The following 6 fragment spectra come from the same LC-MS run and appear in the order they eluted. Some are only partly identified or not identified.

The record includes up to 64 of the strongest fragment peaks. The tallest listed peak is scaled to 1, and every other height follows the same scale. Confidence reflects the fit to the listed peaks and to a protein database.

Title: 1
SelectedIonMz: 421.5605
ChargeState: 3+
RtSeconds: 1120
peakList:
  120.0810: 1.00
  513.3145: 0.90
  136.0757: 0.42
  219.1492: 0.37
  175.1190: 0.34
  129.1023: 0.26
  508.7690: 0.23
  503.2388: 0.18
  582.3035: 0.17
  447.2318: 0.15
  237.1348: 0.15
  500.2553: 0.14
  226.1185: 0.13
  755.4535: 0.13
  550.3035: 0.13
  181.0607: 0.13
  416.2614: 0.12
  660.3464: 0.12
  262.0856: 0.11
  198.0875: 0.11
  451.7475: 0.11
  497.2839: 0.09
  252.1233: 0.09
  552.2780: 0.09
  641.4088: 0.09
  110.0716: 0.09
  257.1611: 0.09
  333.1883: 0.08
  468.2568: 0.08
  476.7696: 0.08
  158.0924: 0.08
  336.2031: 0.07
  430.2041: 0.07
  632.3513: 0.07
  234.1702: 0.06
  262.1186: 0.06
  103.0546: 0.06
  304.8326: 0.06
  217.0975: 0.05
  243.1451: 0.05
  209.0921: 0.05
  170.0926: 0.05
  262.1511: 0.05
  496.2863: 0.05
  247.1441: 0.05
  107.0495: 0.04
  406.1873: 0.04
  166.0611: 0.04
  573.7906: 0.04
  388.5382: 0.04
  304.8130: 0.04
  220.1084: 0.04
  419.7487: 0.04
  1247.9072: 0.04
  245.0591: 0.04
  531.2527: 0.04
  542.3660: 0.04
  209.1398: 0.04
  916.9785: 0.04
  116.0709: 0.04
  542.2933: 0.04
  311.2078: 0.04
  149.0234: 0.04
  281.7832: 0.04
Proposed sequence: VFNM[Oxidation]NKPGALR [secure, 99%]
Precursor mass error: -0.4 ppm
Bonds covered: 8 of 10
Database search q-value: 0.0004
Protein's organism: Escherichia coli
Order taken from the database: G8-L10
Peak identities: 120.0810 (imm. F), 158.0924 (y1-NH3), 175.1190 (y1), 219.1492 (a2), 226.1185 (internal PGA), 243.1451 (internal NK), 247.1441 (b2), 257.1611 (y5^2+), 262.0856 (internal NM[Oxidation]), 262.1186 (internal FN), 333.1883 (a3), 388.5382 (y10^3+), 416.2614 (y4), 419.7487 (y8-CH4SO^2+), 451.7475 (y8^2+), 476.7696 (y9-CH4SO^2+), 496.2863 (y5-NH3), 500.2553 (y9-NH3^2+), 508.7690 (y9^2+), 513.3145 (y5), 550.3035 (y10-CH4SO^2+), 573.7906 (y10-NH3^2+), 582.3035 (y10^2+), 641.4088 (y6), 755.4535 (y7)

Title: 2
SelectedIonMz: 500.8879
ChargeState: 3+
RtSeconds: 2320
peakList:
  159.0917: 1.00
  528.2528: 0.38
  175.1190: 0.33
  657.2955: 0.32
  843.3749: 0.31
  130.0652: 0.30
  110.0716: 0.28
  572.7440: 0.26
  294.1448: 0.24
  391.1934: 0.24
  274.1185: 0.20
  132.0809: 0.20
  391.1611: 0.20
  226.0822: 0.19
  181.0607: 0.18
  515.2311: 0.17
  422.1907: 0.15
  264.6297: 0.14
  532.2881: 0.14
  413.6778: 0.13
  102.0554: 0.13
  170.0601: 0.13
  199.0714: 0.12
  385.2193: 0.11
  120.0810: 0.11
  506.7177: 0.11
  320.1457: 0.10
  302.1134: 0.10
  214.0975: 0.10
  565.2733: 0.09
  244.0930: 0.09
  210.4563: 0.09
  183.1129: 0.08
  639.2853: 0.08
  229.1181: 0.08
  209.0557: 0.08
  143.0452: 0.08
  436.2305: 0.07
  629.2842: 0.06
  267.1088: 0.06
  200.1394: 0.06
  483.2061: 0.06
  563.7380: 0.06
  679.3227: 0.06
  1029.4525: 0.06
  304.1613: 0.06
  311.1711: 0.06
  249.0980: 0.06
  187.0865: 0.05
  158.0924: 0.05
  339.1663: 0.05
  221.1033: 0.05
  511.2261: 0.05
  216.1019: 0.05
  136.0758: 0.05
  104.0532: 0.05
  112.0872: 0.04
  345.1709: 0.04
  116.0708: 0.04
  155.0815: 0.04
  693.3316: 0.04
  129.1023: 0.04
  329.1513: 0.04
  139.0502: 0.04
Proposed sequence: ENLDWWEHSER [secure, 99%]
Precursor mass error: -0.7 ppm
Bonds covered: 9 of 10
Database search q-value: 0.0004
Protein's organism: Escherichia coli
Order taken from the database: E1-N2
Peak identities: 102.0554 (a1), 110.0716 (imm. H), 112.0872 (imm. R-NH3), 158.0924 (y1-NH3), 159.0917 (imm. W), 175.1190 (y1), 226.0822 (b2-H2O), 229.1181 (internal LD), 244.0930 (b2), 249.0980 (internal EH-H2O), 264.6297 (y4^2+), 267.1088 (internal EH), 274.1185 (internal DW-CO), 302.1134 (internal DW), 304.1613 (y2), 320.1457 (y5-H2O^2+), 329.1513 (y5^2+), 339.1663 (b3-H2O), 391.1934 (y3), 413.6778 (y6-NH3^2+), 422.1907 (y6^2+), 506.7177 (y7-NH3^2+), 511.2261 (y4-NH3), 515.2311 (y7^2+), 528.2528 (y4), 563.7380 (y8-H2O^2+), 572.7440 (y8^2+), 629.2842 (y9^2+), 639.2853 (y5-H2O), 657.2955 (y5), 843.3749 (y6), 1029.4525 (y7)
Another precursor seems to contribute: RLDFMM[Oxidation]QEFNR, 3+, precursor 501.57. Ions: 385.2193 (b3), 436.2305 (y3), 532.2881 (b4), 565.2733 (y4), 693.3316 (y5)

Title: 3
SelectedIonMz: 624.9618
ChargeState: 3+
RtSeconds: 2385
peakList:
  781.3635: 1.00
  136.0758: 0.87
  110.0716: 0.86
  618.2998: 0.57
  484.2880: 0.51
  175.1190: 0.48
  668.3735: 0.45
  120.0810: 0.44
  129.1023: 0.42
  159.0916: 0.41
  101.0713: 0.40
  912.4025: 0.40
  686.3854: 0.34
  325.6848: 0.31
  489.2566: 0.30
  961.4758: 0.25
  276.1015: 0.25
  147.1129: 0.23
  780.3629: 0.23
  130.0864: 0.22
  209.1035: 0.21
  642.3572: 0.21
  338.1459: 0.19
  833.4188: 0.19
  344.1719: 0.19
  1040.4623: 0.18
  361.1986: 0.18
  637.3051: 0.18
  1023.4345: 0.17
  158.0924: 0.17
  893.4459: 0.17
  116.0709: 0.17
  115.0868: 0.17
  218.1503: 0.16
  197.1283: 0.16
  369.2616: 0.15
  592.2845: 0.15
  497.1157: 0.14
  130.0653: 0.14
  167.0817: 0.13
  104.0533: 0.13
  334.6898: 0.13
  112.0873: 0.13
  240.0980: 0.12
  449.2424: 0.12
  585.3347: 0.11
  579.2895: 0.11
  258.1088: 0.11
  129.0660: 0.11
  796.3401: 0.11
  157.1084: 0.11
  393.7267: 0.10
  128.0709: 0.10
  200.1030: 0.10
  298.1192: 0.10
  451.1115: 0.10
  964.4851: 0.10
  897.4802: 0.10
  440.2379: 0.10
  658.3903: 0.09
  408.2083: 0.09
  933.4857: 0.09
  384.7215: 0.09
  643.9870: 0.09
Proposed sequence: RVLDTTM[Oxidation]QMYEQWR [secure, 99%]
Precursor mass error: -1.2 ppm
Bonds covered: 11 of 13
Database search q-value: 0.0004
Protein's organism: Escherichia coli
Order taken from the database: R1-L3
Peak identities: 101.0713 (imm. Q), 104.0533 (imm. M), 112.0873 (imm. R-NH3), 120.0810 (b2-NH3^2+), 136.0758 (imm. Y), 157.1084 (y1-H2O), 158.0924 (y1-NH3), 159.0916 (imm. W), 175.1190 (y1), 240.0980 (internal EQ-H2O), 258.1088 (internal EQ), 276.1015 (internal M[Oxidation]Q), 334.6898 (b6-H2O^2+), 344.1719 (y2-NH3), 361.1986 (y2), 369.2616 (b3), 408.2083 (b7-H2O^2+), 484.2880 (b4), 489.2566 (y3), 585.3347 (b5), 618.2998 (y4), 658.3903 (a6), 668.3735 (b6-H2O), 686.3854 (b6), 781.3635 (y5), 833.4188 (b7), 897.4802 (b8-CH4SO), 912.4025 (y6), 933.4857 (a8), 961.4758 (b8), 1023.4345 (y7-NH3), 1040.4623 (y7)

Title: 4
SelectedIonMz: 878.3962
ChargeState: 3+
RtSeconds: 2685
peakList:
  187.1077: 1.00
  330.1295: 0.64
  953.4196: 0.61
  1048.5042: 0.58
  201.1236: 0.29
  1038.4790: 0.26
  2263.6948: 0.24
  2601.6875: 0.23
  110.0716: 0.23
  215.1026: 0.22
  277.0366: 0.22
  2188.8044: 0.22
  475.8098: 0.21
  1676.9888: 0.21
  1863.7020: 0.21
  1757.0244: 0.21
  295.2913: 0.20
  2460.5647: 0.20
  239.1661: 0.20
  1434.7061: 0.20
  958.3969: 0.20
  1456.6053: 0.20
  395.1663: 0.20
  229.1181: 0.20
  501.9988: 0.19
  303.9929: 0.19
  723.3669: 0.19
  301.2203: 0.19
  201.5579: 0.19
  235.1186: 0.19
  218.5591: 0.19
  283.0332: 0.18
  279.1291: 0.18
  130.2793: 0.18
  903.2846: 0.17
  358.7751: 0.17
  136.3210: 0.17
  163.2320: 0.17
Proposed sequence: DVDLDGIYYC[Carbamidomethyl]PHHPQGSVEEFR [uncertain, 60%]
Peak identities: 110.0716 (imm. H), 187.1077 (a2), 215.1026 (b2), 330.1295 (b3), 953.4196 (y15^2+), 1038.4790 (y17^2+), 1048.5042 (y9)

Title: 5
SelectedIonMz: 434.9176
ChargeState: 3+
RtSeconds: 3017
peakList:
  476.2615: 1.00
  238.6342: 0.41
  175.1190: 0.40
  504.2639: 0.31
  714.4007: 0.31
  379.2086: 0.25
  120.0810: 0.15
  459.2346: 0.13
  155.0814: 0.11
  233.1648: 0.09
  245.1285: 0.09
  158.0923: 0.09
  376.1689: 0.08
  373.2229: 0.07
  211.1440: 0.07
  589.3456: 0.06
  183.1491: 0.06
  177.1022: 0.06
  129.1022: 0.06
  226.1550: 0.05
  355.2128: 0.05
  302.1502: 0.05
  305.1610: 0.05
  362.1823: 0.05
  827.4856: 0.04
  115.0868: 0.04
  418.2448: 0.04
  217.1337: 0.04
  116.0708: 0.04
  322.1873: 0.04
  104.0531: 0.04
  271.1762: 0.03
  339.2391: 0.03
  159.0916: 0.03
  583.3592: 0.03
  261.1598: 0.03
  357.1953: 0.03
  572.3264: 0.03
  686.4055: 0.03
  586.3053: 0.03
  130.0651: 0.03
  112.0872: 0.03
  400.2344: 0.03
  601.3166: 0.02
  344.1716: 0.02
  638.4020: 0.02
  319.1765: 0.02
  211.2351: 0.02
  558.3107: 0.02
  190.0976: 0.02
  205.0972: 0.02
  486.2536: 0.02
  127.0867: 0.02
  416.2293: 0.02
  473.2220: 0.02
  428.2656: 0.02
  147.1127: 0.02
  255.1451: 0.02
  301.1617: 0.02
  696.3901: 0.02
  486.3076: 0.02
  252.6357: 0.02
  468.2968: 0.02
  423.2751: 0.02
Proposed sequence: KPFMPLLPGFR [secure, 99%]
Precursor mass error: -0.7 ppm
Bonds covered: 9 of 10
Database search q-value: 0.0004
Protein's organism: Escherichia coli
Order taken from the database: K1-P2
Peak identities: 104.0531 (imm. M), 112.0872 (imm. R-NH3), 120.0810 (imm. F), 127.0867 (internal PG-CO), 155.0814 (internal PG), 158.0923 (y1-NH3), 175.1190 (y1), 177.1022 (internal GF-CO), 183.1491 (internal PL-CO), 205.0972 (internal GF), 211.1440 (internal PL), 217.1337 (internal PF-CO), 226.1550 (b2), 238.6342 (y4^2+), 245.1285 (internal PF), 252.6357 (b4^2+), 301.1617 (b5^2+), 302.1502 (internal PGF), 305.1610 (y2-NH3), 322.1873 (y2), 355.2128 (b3-H2O), 362.1823 (y3-NH3), 373.2229 (b3), 376.1689 (internal PFM), 379.2086 (y3), 459.2346 (y4-NH3), 473.2220 (internal PFMP), 476.2615 (y4), 486.2536 (b4-H2O), 504.2639 (b4), 586.3053 (internal PFMPL), 589.3456 (y5), 601.3166 (b5), 686.4055 (a6), 696.3901 (b6-H2O), 714.4007 (b6), 827.4856 (b7)

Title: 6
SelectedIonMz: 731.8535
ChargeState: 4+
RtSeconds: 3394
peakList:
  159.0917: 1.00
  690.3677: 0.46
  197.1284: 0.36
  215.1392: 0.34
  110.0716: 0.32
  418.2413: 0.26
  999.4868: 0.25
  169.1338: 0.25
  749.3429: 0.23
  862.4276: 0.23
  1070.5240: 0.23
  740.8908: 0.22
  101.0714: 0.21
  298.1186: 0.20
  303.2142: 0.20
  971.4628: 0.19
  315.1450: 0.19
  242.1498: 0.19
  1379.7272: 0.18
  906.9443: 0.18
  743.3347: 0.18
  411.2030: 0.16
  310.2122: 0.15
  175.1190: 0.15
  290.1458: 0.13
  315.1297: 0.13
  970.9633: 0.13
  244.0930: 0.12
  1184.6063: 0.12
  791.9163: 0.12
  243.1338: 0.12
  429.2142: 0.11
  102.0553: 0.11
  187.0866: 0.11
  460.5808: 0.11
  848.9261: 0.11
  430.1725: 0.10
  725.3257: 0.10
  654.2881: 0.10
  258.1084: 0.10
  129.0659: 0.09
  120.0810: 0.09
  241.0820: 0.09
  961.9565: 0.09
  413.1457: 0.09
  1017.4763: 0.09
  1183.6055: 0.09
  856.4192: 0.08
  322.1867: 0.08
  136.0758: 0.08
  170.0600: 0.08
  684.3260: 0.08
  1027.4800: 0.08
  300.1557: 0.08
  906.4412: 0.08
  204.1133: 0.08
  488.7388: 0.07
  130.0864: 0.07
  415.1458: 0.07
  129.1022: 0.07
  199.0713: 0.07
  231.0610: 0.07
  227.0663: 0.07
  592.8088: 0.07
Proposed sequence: ELWQDALQEDDTTPVLAHLSEDDRK [secure, 99%]
Precursor mass error: +0.5 ppm
Bonds covered: 16 of 24
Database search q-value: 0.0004
Protein's organism: Escherichia coli
Order taken from the database: E1-L2, Q4-A6, D11-T12, P14-V15, S20-D22, R24-K25
Peak identities: 101.0714 (imm. Q), 102.0553 (a1), 110.0716 (imm. H), 129.1022 (y1-H2O), 130.0864 (y1-NH3), 159.0917 (imm. W), 169.1338 (internal PV-CO), 197.1284 (internal PV), 215.1392 (a2), 231.0610 (internal DD), 242.1498 (internal LQ), 243.1338 (b2), 244.0930 (internal QD), 258.1084 (internal QE), 300.1557 (internal DAL), 303.2142 (y2), 310.2122 (internal PVL), 315.1297 (internal QDA), 315.1450 (internal WQ), 322.1867 (internal LAH), 411.2030 (b3-H2O), 418.2413 (y3), 429.2142 (b3), 430.1725 (internal WQD), 460.5808 (y12^3+), 654.2881 (b5-H2O), 690.3677 (y12^2+), 725.3257 (b6-H2O), 740.8908 (y13^2+), 743.3347 (b6), 749.3429 (y6), 848.9261 (y15^2+), 856.4192 (b7), 862.4276 (y7), 906.4412 (y16^2+), 961.9565 (y17-H2O^2+), 970.9633 (y17^2+), 971.4628 (y17^2+ M+1), 999.4868 (y8), 1070.5240 (y9), 1183.6055 (y10), 1184.6063 (y10 M+1), 1379.7272 (y12)

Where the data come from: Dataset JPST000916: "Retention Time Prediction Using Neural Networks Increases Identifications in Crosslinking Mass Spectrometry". The sample material stems from Escherichia coli. The study develops a neural network (xiRT) to predict chromatographic retention times of crosslinked peptides and uses them to rescore crosslink identifications. Data come from a DSS-crosslinked E. coli lysate separated by SEC, SCX, hSAX and reversed-phase chromatography, and from a crosslinked Fanconi anaemia monoubiquitin ligase complex separated by SCX and reversed phase. Recorded for this sample: strain: K-12 BW25113; material: cell lysate (soluble high molecular weight proteome); treatment: crosslinked with disuccinimidyl suberate; extract: SEC fractions pooled, SCX and hSAX fractionation; fraction: SCX 18, hSAX 10. Proteins were proteolysed with trypsin. Spectra from Q Exactive.